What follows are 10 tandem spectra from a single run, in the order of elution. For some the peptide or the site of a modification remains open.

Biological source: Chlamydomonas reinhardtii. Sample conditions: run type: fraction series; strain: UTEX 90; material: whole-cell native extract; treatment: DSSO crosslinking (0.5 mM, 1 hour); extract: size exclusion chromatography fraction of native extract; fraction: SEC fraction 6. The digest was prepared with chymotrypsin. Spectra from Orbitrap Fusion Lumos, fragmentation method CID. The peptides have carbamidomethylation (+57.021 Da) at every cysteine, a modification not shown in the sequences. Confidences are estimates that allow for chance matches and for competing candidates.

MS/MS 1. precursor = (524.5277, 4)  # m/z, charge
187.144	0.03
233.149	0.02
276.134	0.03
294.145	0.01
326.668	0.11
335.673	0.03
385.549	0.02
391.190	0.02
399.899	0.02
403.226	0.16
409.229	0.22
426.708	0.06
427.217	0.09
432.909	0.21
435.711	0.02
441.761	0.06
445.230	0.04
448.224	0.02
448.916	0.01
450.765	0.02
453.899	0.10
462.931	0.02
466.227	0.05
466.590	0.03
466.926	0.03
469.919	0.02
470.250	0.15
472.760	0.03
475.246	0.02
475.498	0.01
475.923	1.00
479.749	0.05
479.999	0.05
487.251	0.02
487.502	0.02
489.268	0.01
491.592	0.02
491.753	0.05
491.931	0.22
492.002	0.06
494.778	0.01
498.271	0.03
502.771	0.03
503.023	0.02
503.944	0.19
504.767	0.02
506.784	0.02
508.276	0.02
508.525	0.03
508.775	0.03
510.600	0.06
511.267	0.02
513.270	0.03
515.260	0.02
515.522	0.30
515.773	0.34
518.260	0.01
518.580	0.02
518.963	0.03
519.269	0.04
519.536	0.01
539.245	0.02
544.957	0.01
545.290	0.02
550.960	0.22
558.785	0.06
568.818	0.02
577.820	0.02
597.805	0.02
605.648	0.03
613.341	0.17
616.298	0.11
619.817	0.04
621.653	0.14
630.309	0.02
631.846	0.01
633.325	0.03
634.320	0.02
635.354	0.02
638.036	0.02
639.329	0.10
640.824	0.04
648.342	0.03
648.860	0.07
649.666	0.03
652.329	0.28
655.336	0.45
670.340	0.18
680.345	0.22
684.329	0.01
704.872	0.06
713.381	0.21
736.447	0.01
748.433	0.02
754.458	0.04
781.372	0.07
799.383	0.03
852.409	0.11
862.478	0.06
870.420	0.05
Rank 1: RKRVEQAAQSAAEPQPDTL - fairly high, 90%
Stretches of unproven order: R1-S10, P16-D17
What each peak is: 475.92 = b13^3 | 655.34 = b18^3 | 652.33 = y6-18 | 550.96 = b15^3 | 409.23 = b11^3 | 713.38 = b13^2 | 432.91 = b12^3 | 670.34 = y6 | 613.34 = b11^2 | 621.65 = b17^3 | 852.41 = y8-18 | 427.22 = y4-18 | 781.37 = y7-18 | 648.86 = b12^2 | 704.87 = b13-17^2 | 870.42 = y8 | 445.23 = y4 | 799.38 = y7 | 233.15 = y2 | 577.82 = b10^2 | 385.55 = b10^3 | 568.82 = b10-18^2 | 508.28 = b14^3 | 539.25 = internal PQPDT

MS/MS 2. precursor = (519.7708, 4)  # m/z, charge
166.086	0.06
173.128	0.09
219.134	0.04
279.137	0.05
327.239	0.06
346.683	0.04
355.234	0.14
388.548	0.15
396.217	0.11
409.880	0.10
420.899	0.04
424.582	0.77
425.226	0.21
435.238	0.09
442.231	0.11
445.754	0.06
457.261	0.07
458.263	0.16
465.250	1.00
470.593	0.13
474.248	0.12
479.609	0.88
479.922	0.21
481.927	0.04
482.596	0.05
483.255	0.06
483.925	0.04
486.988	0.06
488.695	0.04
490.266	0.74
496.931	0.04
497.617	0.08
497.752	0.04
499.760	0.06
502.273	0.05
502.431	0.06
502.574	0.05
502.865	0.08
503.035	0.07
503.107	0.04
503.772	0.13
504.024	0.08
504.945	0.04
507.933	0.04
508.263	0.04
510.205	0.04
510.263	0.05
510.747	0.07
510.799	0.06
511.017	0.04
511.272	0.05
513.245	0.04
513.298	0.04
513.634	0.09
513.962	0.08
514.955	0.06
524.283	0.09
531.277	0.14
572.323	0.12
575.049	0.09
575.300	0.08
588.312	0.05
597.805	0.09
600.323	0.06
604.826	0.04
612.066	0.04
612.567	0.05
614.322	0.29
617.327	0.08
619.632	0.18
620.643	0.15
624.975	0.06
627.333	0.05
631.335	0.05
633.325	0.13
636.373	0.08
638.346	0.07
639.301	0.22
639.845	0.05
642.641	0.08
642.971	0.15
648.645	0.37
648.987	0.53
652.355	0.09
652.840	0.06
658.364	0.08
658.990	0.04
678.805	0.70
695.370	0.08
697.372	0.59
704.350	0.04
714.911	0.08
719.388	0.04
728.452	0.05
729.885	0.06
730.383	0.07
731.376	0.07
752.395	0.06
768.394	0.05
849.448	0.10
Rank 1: ERVRNKEPM[Oxidation]APLDSVRY - fairly high, 90%
Stretches of unproven order: E1-A10, S14-Y17
What each peak is: 614.32 = b10^2 | 425.23 = y7^2 | 479.92 = b12^3 | 503.77 = prec-64^4 | 442.23 = b11^3 | 409.88 = b10^3 | 849.45 = y7 | 524.28 = y4 | 504.02 = prec-64^4 M+1 | 752.40 = y6 | 719.39 = b12^2

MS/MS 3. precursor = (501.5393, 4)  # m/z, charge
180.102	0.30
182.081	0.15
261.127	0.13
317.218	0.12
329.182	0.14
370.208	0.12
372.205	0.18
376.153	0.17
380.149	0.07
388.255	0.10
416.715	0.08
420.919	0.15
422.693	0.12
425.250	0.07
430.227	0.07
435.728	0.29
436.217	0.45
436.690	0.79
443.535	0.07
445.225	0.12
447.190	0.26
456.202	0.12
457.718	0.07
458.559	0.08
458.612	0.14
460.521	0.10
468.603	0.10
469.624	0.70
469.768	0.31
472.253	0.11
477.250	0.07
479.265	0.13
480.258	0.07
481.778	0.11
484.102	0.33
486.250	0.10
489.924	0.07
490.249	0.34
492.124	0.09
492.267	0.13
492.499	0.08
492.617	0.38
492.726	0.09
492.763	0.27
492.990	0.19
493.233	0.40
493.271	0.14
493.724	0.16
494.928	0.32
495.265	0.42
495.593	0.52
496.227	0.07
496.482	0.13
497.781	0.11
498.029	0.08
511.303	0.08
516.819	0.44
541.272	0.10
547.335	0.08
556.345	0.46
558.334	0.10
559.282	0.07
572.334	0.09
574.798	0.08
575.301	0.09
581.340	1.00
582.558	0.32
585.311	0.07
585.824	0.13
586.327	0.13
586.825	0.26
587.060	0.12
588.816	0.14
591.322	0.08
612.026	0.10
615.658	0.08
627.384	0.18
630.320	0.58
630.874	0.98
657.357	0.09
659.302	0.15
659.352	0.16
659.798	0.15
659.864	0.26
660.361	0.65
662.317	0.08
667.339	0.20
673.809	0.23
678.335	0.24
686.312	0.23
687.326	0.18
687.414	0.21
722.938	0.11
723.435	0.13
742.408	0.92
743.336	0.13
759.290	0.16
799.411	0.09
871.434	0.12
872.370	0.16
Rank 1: RESVSALVEGAKTKPRKF - fairly high, 90%
Stretches of unproven order: R1-V4, G10-K14, P15-F18
What each peak is: 581.34 = y10^2 | 630.87 = y11^2 | 630.32 = b6 | 516.82 = y9^2 | 687.41 = y12^2 | 372.21 = b7^2 | 420.92 = y11^3 | 458.61 = y12^3 | 723.44 = y13^2 M+1 | 472.25 = b4 | 722.94 = y13^2 | 541.27 = b5-18 | 572.33 = y10-18^2 | 547.34 = y4 | 511.30 = y14^3 | 559.28 = b5

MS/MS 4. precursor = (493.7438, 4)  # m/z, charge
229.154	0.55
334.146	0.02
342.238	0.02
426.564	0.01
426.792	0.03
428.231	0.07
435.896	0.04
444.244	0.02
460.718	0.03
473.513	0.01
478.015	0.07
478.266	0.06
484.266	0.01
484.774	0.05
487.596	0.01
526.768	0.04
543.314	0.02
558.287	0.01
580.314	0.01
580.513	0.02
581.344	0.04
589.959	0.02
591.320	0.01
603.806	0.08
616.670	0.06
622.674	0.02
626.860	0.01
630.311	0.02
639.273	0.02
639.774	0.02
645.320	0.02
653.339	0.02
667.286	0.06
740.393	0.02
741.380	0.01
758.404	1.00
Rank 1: REM[Oxidation]AHQGLLPGVCKSSW - fairly high, 90%
Stretches of unproven order: R1-L9, P10-G11, C13-S16
What each peak is: 603.81 = b11^2 | 667.29 = y5 | 435.90 = b12^3 | 526.77 = b9^2 | 460.72 = y8^2 | 589.96 = b16^3 | 653.34 = b12^2 | 334.15 = y5^2

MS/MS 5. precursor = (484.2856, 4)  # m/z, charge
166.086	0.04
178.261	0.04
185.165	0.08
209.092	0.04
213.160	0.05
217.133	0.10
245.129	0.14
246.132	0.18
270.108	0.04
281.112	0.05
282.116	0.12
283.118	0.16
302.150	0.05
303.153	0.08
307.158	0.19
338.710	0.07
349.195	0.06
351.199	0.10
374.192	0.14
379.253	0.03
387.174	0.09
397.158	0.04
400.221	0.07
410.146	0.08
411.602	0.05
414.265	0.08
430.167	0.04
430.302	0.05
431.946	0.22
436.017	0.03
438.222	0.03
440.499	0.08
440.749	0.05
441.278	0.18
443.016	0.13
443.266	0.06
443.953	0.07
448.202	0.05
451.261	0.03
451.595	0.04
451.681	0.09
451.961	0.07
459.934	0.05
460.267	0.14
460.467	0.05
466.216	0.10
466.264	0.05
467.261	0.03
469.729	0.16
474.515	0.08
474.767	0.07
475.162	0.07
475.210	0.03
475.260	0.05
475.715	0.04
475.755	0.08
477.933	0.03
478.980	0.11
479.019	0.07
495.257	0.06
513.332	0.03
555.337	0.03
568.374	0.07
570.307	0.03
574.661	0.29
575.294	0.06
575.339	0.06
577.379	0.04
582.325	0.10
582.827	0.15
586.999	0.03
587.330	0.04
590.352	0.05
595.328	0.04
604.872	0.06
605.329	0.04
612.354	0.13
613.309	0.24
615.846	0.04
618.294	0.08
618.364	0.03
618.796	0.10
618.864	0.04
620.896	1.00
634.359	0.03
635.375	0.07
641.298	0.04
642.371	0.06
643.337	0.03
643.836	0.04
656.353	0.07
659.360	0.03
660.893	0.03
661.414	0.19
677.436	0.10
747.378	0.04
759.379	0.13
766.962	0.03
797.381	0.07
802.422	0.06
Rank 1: VIKPGKGTKLGEIPNVHF - fairly high, 90%
Stretches of unproven order: K3-K6, G7-E12, P14-N15, V16-H17
What each peak is: 574.66 = y16^3 | 613.31 = y5 | 661.41 = b13^2 | 307.16 = y5^2 | 441.28 = b13^3 | 612.35 = y17^3 | 185.17 = a2 | 656.35 = y12^2 | 604.87 = b12^2 | 213.16 = b2 | 590.35 = b17^3 | 166.09 = y1 | 766.96 = b15^2

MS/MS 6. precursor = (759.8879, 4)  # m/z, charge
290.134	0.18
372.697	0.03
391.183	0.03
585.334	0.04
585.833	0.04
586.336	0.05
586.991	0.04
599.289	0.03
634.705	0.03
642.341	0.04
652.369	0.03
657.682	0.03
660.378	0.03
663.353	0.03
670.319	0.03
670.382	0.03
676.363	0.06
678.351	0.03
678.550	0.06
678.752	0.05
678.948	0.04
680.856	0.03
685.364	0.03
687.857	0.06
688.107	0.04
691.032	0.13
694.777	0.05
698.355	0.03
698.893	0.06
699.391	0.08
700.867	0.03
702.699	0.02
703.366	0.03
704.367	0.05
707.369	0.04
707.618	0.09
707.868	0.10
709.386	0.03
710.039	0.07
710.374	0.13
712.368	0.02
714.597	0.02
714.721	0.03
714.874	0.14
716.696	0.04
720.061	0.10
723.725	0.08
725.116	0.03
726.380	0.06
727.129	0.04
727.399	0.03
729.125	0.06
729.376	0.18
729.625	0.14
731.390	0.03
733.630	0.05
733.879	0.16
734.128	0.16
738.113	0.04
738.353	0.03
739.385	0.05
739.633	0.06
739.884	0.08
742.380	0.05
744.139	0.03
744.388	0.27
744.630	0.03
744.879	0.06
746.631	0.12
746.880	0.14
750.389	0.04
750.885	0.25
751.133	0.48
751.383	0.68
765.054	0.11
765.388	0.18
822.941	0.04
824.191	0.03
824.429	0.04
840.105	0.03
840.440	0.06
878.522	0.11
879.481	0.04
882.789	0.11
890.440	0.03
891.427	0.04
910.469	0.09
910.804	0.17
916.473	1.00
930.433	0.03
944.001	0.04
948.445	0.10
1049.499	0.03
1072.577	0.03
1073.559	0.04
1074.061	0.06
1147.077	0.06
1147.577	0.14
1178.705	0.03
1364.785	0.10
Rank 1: FRSTPVSDGKQGVATLLETTGM[Oxidation]PKQTPSS - fairly high, 90%
Stretches of unproven order: F1-D8, G9-L16, P23-K24, P27-S29
What each peak is: 916.47 = b26^3 | 744.39 = y7 | 290.13 = y3 | 765.39 = b22^3 M+1 | 1147.58 = b22^2 M+1 | 765.05 = b22^3 | 882.79 = b25^3 | 948.45 = y9 | 726.38 = y7-18 | 840.44 = b24^3 M+1 | 1074.06 = y21^2 | 1147.08 = b22^2 | 891.43 = y8 | 944.00 = b18^2 | 879.48 = b17^2 | 1073.56 = b21^2 | 822.94 = b16^2 | 840.11 = b24^3 | 930.43 = b9-17 | 372.70 = y7^2 | 890.44 = b8 | 391.18 = y4 | 1049.50 = y10 | 663.35 = b19^3

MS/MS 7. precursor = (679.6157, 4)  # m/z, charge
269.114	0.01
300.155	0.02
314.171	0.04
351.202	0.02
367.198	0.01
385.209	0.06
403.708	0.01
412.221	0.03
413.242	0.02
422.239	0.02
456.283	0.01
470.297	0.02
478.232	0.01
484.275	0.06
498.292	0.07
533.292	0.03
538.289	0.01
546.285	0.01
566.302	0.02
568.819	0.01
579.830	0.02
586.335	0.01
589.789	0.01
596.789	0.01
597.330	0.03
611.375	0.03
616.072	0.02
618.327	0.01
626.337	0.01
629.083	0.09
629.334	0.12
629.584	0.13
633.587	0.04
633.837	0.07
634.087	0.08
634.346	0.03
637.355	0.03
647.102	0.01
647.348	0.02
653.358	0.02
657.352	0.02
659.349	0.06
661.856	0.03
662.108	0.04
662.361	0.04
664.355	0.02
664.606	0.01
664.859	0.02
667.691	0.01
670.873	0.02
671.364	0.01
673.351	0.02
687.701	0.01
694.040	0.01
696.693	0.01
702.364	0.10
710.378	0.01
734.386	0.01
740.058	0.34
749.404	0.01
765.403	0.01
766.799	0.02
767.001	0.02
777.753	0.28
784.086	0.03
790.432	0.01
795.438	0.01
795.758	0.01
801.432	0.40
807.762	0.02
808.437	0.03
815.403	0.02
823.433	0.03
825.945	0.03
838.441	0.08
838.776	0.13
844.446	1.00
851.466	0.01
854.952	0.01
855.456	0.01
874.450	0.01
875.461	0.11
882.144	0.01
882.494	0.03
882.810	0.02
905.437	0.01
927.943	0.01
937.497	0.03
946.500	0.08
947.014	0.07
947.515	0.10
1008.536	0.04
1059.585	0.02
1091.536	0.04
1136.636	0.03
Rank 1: ALEALIENPKTQRGENKWVDKIY - high, 99%
Stretches of unproven order: N8-K10, T11-E15, N16-K17, D20-K21, I22-Y23
What each peak is: 844.45 = y21^3 | 801.43 = y20^3 | 740.06 = y18^3 | 777.75 = y19^3 | 702.36 = y17^3 | 947.52 = b17^2 M+1 | 634.09 = y21^4 M+2 | 947.01 = b17^2 | 498.29 = b5 | 633.84 = y21^4 M+1 | 385.21 = b4 | 659.35 = y16^3 | 633.59 = y21^4 | 662.36 = y22^4 M+2 | 662.11 = y22^4 M+1 | 314.17 = b3 | 611.38 = b6 | 533.29 = y8^2 | 412.22 = y6^2 | 637.36 = y5 | 825.95 = b15^2 | 661.86 = y22^4 | 823.43 = y6 | 470.30 = a5 | 807.76 = b21^3 | 882.14 = y22^3 | 546.29 = y13^3 | 538.29 = y4 | 874.45 = b16-17^2 | 367.20 = b4-18 | 456.28 = internal VDKI | 403.71 = y6-17^2

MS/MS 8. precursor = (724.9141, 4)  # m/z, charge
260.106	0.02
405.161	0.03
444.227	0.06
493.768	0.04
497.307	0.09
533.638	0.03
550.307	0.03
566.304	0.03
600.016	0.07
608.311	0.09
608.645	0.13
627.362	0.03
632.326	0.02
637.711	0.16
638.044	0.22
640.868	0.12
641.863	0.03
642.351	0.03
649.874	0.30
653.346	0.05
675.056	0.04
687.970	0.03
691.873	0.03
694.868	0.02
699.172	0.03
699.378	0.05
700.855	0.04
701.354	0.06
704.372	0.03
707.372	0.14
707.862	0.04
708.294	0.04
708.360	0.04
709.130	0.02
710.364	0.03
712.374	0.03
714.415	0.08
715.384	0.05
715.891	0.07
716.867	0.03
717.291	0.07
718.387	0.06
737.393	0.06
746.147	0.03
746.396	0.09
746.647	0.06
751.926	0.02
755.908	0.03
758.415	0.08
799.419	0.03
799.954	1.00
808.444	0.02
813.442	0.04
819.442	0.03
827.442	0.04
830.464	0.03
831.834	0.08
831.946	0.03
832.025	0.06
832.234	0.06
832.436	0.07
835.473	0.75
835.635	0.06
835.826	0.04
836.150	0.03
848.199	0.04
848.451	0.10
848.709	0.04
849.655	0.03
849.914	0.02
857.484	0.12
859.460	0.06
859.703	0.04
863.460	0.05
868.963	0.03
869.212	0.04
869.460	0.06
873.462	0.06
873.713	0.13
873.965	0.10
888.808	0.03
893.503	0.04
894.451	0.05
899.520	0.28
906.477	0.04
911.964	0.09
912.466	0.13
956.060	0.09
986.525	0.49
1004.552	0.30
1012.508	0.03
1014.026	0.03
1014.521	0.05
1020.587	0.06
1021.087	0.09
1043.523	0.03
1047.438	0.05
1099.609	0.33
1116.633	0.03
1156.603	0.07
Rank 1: TNVRSSLVEIKAPGIIARQSVREPLY - fairly high, 90%
Stretches of unproven order: T1-L7, P13-Q19, S20-Y26
What each peak is: 799.95 = y14^2 | 835.47 = y15^2 | 986.53 = b9 | 1099.61 = b10 | 649.87 = b12^2 | 899.52 = y16^2 | 638.04 = y17^3 M+1 | 637.71 = y17^3 | 640.87 = b12-18^2 | 857.48 = b8 | 1021.09 = y18^2 M+1 | 956.06 = y17^2 | 758.42 = b7 | 600.02 = y16^3 | 1020.59 = y18^2 | 863.46 = y7 | 493.77 = b9^2 | 533.64 = y14^3 | 550.31 = b10^2

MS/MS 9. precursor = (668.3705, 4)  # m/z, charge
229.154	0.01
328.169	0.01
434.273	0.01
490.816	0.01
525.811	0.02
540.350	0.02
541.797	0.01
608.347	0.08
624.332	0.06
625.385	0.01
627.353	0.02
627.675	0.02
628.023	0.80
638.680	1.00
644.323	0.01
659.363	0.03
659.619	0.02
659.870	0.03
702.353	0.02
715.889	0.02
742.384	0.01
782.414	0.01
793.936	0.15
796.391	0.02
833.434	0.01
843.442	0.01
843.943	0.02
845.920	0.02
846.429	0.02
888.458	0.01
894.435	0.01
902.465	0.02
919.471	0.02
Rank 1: RILGGTGIVIVSTPEGLM[Oxidation]TDREARL - low, 60% or other - low, 40%
What each peak is: 796.39 = y14^2 | 846.43 = y15^2 M+1 | 702.35 = y12^2 | 540.35 = b11^2 | 627.35 = y5-17 | 845.92 = y15^2 | 902.47 = y16^2 | 625.39 = b13-18^2 | 742.38 = y6-17 | 490.82 = b10^2 | 434.27 = b9^2

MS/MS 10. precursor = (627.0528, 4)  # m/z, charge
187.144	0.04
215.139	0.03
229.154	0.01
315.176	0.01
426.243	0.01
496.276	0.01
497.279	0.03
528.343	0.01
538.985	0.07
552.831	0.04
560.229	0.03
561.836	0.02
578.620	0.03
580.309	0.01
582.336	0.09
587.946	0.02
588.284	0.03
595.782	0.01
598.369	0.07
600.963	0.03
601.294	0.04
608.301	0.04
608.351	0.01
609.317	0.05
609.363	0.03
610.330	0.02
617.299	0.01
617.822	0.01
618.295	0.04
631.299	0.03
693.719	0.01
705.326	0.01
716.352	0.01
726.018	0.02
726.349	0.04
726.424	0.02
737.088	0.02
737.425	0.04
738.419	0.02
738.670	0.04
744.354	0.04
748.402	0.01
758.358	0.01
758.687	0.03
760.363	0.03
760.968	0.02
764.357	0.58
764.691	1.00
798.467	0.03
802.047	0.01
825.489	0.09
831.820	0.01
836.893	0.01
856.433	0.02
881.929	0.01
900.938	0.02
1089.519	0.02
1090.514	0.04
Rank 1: TIDCSKPVEDKIM[Oxidation]DISSFEKF - fairly high, 90%
Stretches of unproven order: C4-K6, P7-I15, S16-F21
What each peak is: 764.69 = y19^3 M+1 | 764.36 = y19^3 | 726.35 = y6-18 | 744.35 = y6 | 187.14 = a2 | 601.29 = y15^3 M+1 | 600.96 = y15^3 | 215.14 = b2 | 588.28 = b15^3 M+1 | 900.94 = y15^2 | 587.95 = b15^3 | 726.02 = y18^3 | 758.36 = b13-18^2 | 802.05 = y20^3 | 705.33 = b6